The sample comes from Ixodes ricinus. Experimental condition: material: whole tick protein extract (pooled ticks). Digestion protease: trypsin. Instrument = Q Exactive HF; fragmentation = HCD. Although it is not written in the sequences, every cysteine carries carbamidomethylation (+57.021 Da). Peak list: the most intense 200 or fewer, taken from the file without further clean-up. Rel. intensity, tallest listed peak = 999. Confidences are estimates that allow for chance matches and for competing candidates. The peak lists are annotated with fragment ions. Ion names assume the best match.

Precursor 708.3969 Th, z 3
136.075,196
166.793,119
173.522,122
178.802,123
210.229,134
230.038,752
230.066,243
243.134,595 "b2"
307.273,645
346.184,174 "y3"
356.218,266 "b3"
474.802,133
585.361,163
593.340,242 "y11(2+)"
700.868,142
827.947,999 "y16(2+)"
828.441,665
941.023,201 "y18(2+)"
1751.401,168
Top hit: IELLPVSADSGLVLRVDGNR (90%)
Elemental formula: C92H159N27O30
Monoisotopic mass: 2122.1746 Da
Mass error: -2.7 ppm
Share of listed intensity explained: 41%
Cleavages seen: 5 of 19
Protein: Putative vitellogenin-2 (A0A0K8R2Y7)
Residues: 74-93
Taxon: Ixodes ricinus